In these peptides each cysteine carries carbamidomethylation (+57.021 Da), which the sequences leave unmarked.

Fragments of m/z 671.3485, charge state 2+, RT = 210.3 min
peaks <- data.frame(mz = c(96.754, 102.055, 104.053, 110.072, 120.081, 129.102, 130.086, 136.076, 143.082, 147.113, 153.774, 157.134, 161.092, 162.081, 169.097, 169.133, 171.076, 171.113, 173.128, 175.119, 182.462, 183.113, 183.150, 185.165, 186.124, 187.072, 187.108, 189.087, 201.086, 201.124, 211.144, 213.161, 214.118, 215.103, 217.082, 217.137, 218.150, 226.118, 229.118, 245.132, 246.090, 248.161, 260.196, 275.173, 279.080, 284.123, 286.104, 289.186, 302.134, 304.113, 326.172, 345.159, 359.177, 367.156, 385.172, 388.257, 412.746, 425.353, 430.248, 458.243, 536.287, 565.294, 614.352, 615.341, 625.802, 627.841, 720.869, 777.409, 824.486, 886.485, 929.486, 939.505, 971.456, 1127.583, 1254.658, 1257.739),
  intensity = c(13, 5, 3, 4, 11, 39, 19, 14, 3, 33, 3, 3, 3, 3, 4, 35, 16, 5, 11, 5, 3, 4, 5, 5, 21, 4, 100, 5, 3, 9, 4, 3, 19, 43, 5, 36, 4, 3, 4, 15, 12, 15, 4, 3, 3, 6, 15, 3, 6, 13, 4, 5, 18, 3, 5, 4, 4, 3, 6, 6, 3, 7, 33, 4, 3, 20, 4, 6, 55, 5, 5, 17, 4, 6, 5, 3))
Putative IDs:
- DVSTDPLPELGAK (prob. 99%)
Mods: none | Molecular formula: C58H96N14O22 | Calculated mass: 1340.6824 Da | Precursor error: +0.1 ppm | Matched intensity: 55% | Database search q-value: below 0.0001 | Source protein: Methyltransferase type 11 domain-containing protein (TRIADDRAFT_61353, B3SAR5) | Protein positions: 225-237 | Stretches of unproven order: D1-V2, P6-L7, P8-E9
Interpreted peaks:
ion	m/z
immonium E	102.055
y1-18	129.102
y1-17	130.086
y1	147.113
internal ST-28	161.092
internal ST-18	171.076
internal LG	171.113
internal PL-28	183.150
a2	187.108
internal ST	189.087
y2-17	201.124
internal PL	211.144
b2	215.103
internal TD	217.082
y2	218.150
y3	275.173
b3-18	284.123
internal STD-18	286.104
b3	302.134
internal STD	304.113
internal DPL	326.172
b4-18	385.172
y4	388.257
y8^2	412.746
y6	614.352
y8	824.486
y9	939.505
y11	1127.583

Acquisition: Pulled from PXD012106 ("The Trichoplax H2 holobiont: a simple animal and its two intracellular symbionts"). Material from Trichoplax sp. H2 was analysed. Proteins were subjected to digestion with trypsin. Fragmentation: HCD; instrument: Q Exactive.